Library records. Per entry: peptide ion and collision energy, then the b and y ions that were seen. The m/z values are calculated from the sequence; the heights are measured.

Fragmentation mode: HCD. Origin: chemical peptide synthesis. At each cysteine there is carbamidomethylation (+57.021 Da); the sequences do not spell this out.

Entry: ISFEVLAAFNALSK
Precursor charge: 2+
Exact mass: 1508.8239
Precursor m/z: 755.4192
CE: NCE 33
m/e,I(rel),ion
147.113,5,y1
201.123,19,b2
234.145,18,y2
347.229,11,y3
348.192,7,b3
411.229,4,y8^2
418.266,12,y4
477.234,31,b4
532.309,22,y5
576.303,19,b5
679.377,35,y6
689.387,3,b6
750.414,56,y7
821.452,98,y8
934.536,100,y9
1033.604,42,y10
1162.647,16,y11
1309.715,8,y12
1396.747,7,y13
//

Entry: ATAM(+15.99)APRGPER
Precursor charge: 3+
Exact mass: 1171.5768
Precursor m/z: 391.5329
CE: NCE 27
m/e,I(rel),ion
173.092,12,b2
175.119,6,y1
356.198,6,y6^2
391.717,15,y7^2
458.236,2,y4
465.235,27,y8^2
500.753,100,y9^2
551.277,43,y10^2
//

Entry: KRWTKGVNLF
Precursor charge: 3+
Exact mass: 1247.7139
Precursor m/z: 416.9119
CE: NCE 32
m/e,I(rel),ion
166.086,100,y1
279.170,7,y2
285.203,4,b2
350.716,5,b5^2
379.227,4,b6^2
428.761,20,b7^2
485.783,43,b8^2
542.325,15,b9^2
572.330,7,b4
700.425,13,b5
757.447,7,b6
856.515,12,b7
970.558,5,b8
//

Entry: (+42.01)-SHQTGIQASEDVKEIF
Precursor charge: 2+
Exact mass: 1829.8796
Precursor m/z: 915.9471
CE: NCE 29
m/e,I(rel),ion
166.086,6,y1
267.109,36,b2
279.170,5,y2
395.167,56,b3
408.213,2,y3
433.212,5,b8^2
476.728,1,b9^2
496.215,33,b4
536.308,29,y4
541.249,2,b10^2
553.237,27,b5
598.763,3,b11^2
635.376,12,y5
648.297,5,b12^2
666.321,40,b6
712.344,9,b13^2
750.403,4,y6
776.866,100,b14^2
794.379,30,b7
833.408,35,b15^2
851.426,7,y15^2
865.416,24,b8
879.446,3,y7
952.448,6,b9
966.478,5,y8
1037.515,6,y9
1081.491,8,b10
1165.573,5,y10
1196.518,36,b11
1295.586,34,b12
1335.679,8,y12
1423.681,3,b13
1436.727,9,y13
1564.785,2,y14
//